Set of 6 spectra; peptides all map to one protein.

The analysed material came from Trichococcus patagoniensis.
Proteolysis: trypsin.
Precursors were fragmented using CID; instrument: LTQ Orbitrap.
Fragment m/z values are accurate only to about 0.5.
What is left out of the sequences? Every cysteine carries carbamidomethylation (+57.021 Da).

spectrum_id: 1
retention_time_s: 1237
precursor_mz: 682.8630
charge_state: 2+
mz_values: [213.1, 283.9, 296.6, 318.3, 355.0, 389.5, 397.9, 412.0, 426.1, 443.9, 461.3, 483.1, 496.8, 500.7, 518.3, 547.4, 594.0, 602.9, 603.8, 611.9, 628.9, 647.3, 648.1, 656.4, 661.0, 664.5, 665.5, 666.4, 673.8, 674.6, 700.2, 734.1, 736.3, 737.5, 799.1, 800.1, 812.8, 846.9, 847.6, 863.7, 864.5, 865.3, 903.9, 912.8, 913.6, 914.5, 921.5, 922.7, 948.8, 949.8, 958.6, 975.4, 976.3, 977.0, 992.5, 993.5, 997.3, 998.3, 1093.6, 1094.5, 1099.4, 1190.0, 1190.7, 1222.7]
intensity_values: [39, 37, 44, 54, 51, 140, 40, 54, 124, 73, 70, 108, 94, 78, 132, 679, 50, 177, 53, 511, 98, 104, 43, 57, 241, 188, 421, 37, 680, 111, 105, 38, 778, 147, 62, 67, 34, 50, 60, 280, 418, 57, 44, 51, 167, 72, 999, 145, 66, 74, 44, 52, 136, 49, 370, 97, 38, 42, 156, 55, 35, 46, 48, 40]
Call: AAETAGKAFETIR
How sure: 0.99
Other contenders: n/a
Peak labels: 389.5: y3; 426.1: b5-H2O; 461.3: y8^2+; 483.1: b6-H2O; 496.8: y9^2+; 518.3: y4; 547.4: y10^2+; 602.9: y11-H2O^2+; 611.9: y11^2+; 647.3: y5-H2O or y12^2+; 665.5: y5; 666.4: y5 isotope; 673.8: precursor-H2O^2+; 700.2: b8; 736.3: y6; 737.5: y6 isotope; 864.5: y7; 865.3: y7 isotope; 921.5: y8; 922.7: y8 isotope; 958.6: b10-H2O; 975.4: y9-NH3; 976.3: b10; 992.5: y9; 993.5: y9 isotope; 1093.6: y10; 1094.5: y10 isotope; 1190.7: b12; 1222.7: y11

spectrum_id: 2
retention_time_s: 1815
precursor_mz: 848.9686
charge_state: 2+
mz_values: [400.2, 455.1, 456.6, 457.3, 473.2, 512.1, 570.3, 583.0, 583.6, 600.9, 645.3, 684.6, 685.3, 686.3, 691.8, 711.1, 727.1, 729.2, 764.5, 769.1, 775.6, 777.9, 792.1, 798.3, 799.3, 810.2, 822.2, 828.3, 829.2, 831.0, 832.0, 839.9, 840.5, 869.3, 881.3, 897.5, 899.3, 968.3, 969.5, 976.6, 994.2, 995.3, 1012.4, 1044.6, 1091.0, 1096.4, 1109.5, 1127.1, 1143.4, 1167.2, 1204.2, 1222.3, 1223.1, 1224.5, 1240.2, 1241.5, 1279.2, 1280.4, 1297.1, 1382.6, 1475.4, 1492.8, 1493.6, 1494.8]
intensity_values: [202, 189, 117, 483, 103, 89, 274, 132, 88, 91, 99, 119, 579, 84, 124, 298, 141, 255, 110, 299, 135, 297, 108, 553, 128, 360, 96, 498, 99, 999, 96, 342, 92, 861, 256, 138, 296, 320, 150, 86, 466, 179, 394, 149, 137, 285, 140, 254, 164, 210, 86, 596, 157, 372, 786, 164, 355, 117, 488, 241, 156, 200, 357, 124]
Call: AATAGTGAQVALDIGPVGK
How sure: 0.99
Other contenders: n/a
Peak labels: 400.2: y4; 455.1: b6-H2O; 457.3: y5; 473.2: b6; 512.1: b7-H2O; 570.3: y6; 583.0: b8-H2O; 600.9: b8; 685.3: y7; 686.3: y7 isotope; 691.8: y15^2+; 711.1: b9-H2O; 729.2: b9; 777.9: y17^2+; 798.3: y8; 799.3: y8 isotope; 810.2: b10-H2O; 828.3: b10; 829.2: b10 isotope; 839.9: precursor-H2O^2+; 869.3: y9; 881.3: b11-H2O; 899.3: b11; 968.3: y10; 969.5: y10 isotope; 1012.4: b12; 1096.4: y11; 1109.5: b13-H2O; 1224.5: y13; 1382.6: y15; 1493.6: b17

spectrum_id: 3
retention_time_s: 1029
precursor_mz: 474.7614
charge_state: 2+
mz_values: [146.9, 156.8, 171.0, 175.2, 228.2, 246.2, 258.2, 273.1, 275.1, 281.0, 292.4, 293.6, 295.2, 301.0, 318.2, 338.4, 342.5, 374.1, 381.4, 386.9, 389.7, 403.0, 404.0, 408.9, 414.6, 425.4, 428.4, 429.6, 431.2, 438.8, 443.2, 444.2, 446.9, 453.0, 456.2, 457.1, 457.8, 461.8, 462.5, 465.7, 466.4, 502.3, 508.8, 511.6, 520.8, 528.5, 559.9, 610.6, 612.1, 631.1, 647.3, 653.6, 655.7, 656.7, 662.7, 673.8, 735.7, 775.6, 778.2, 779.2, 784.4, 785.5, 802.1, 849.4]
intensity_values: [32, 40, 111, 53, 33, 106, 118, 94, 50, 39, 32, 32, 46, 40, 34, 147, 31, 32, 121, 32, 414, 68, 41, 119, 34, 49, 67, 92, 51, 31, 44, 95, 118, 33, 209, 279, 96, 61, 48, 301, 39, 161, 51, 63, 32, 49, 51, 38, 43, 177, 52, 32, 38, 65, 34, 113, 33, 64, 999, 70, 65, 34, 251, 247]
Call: VAFEQVQK
How sure: 0.99
Other contenders: n/a
Peak labels: 146.9: y1; 171.0: b2; 275.1: y2; 318.2: b3; 374.1: y3; 389.7: y6^2+; 446.9: b4; 465.7: precursor-H2O^2+; 502.3: y4; 631.1: y5; 778.2: y6; 779.2: y6 isotope; 802.1: b7; 849.4: y7

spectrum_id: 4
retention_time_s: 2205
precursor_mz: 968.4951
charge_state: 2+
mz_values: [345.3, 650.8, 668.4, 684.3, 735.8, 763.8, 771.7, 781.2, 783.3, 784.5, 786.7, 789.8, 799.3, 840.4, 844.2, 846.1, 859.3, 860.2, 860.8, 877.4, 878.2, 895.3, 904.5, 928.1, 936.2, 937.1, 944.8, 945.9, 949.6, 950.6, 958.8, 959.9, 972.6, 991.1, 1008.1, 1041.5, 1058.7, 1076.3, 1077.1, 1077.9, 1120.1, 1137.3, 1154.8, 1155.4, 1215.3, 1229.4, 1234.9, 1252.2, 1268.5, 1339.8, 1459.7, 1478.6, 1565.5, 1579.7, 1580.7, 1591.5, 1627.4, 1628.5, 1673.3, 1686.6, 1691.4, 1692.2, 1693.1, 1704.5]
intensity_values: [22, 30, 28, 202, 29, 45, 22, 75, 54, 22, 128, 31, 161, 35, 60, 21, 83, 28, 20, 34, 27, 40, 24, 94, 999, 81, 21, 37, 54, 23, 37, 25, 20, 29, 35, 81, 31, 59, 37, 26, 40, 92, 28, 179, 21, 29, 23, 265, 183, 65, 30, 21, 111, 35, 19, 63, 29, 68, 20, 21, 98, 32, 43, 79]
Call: AGQNPEALNLEDPELLGR
How sure: 0.99
Other contenders: n/a
Peak labels: 684.3: y6; 783.3: y14^2+; 799.3: y7; 840.4: y15^2+; 877.4: b9-H2O; 895.3: b9; 928.1: y8; 1008.1: b10; 1041.5: y9; 1137.3: b11; 1155.4: y10; 1252.2: b12; 1268.5: y11; 1478.6: b14; 1565.5: y14; 1591.5: b15; 1686.6: b16-H2O; 1704.5: b16

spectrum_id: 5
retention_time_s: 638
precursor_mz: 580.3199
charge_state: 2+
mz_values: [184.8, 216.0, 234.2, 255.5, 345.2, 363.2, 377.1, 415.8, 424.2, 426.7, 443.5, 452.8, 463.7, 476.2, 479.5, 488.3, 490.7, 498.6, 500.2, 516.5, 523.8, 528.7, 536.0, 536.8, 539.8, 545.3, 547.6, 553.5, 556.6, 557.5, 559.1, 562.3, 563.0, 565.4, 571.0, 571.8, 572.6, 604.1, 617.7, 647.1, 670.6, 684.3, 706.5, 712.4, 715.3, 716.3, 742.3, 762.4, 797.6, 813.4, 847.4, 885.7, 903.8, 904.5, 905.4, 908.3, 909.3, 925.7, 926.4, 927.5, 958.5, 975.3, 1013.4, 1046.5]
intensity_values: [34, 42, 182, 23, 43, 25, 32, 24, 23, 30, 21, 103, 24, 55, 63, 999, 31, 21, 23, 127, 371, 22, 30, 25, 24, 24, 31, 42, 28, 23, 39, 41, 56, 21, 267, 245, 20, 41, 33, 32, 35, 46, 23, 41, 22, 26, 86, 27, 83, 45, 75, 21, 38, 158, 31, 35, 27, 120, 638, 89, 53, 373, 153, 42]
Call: LAAGNEKLESK
How sure: 0.99
Other contenders: n/a
Peak labels: 216.0: y2-H2O; 234.2: y2; 363.2: y3; 452.8: y8^2+; 476.2: y4; 488.3: y9^2+; 523.8: y10^2+; 571.0: precursor-H2O^2+; 684.3: b7; 715.3: y6-H2O; 716.3: y6-NH3; 797.6: b8; 847.4: y7; 904.5: y8; 905.4: y8 isotope; 926.4: b9; 927.5: b9 isotope; 975.3: y9; 1013.4: b10; 1046.5: y10

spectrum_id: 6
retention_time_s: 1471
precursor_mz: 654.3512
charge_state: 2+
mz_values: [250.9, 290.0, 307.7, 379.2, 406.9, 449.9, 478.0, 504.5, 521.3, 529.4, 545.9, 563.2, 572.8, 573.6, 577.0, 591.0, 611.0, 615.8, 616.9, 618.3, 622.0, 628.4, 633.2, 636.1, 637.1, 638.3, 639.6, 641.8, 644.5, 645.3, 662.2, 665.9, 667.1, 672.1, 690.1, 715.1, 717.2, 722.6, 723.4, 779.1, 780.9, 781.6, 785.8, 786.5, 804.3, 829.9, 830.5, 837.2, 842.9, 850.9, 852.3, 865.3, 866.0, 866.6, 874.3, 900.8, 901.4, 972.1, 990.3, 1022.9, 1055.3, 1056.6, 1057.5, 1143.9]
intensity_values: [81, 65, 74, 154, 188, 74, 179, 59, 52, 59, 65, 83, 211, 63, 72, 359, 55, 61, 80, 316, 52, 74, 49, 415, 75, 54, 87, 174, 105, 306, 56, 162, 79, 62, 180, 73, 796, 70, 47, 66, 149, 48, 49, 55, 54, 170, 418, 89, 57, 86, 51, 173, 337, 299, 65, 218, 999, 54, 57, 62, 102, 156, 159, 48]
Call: YSGVAIVNSVNGK
How sure: 0.99
Other contenders: n/a
Peak labels: 250.9: b2; 290.0: b3-H2O; 379.2: a4; 406.9: b4 or y8-H2O^2+; 478.0: b5; 529.4: y11^2+; 563.2: a6; 572.8: y12^2+; 591.0: b6; 618.3: y6; 645.3: precursor-H2O^2+; 672.1: b7-H2O; 690.1: b7; 717.2: y7; 804.3: b8; 830.5: y8; 874.3: b9-NH3; 901.4: y9; 990.3: b10; 1057.5: y11

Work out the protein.
Methionine synthase (C8U37_12421, A0A2T5IBA8).

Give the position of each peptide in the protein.
AGQNPEALNLEDPELLGR (29-46), AATAGTGAQVALDIGPVGK (91-109), VAFEQVQK (342-349), YSGVAIVNSVNGK (401-413), AAETAGKAFETIR (646-658), LAAGNEKLESK (661-671).

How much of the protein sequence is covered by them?
Coverage by residue: 82 of 793 (10%).